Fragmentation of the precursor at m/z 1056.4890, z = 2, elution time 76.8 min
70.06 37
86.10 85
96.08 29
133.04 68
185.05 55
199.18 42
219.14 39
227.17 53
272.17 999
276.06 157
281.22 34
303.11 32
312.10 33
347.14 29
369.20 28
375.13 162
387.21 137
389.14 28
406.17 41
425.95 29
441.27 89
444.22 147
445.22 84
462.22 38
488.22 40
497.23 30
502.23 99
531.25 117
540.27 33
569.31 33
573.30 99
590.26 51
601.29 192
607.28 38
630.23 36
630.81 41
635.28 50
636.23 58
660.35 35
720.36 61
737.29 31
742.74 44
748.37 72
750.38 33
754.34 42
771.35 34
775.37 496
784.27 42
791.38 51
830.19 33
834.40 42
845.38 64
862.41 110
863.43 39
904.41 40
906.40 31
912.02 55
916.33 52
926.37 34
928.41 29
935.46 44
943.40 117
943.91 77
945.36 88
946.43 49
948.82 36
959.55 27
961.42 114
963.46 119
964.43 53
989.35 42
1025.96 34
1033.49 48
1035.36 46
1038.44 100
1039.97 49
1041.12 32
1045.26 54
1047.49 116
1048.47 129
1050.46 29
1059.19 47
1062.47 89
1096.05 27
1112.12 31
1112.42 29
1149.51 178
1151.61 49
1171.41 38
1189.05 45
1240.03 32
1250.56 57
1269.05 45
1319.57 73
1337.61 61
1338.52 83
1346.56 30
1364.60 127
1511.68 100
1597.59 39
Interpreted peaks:
y2 +PR 272.17
y4 +GD 444.22
y5 +S 531.25
y7 +PF 775.37
y8 +E 904.41
y9 +G 961.42
y10 +T 1062.47
y11 +S 1149.51
y12 +T 1250.56
y13 +N 1364.60
y14 +F 1511.68
y17 2+ +C[Carbamidomethyl]DV 943.40
b3 +LIC[Carbamidomethyl] 387.21
b4 +D 502.23
b5 +V 601.29
b6 +F 748.37
b7 +N 862.41
b8 +T 963.46
b12 1337.61
b3-H2O 369.20
b7-NH3 845.38
b8-NH3 946.43
a2 199.18
a5 573.30
a8 935.46
precursor-H2O 2+ 1047.49
int(C[Carbamidomethyl]D) 276.06
int(C[Carbamidomethyl]DV) 375.13
int(IC[Carbamidomethyl]DV) 488.22
imm. L/I 86.10
imm. C(cam) 133.04
Best candidate: LIC[Carbamidomethyl]DVFNTSTGEPFSGDPR, confident
Mods: carbamidomethylation on C3
Precursor error: +0.2 ppm
Cleavages seen: 14 of 18
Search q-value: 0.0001
Source protein: Glutamine synthetase 3 (glnA3, I3R176)
Taxon: Haloferax mediterranei
Precursor neutral mass: 2110.963 Da

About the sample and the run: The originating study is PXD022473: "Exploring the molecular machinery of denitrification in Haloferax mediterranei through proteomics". Sample from Haloferax mediterranei ATCC 33500. Sample conditions: strain: R-4 (ATCC 33500); material: membrane fraction (detergent micelles); genotype: wild type; treatment: anaerobic with 50 mM nitrate (denitrifying); time: 6 days anaerobic incubation; medium: 20% salt water with 0.5% yeast extract; extract: Triton X-100 solubilised membrane proteins; method: reversed-phase peptide LC, positive ESI QTOF, Auto MS/MS. Digest: trypsin. The fragments were produced by CID.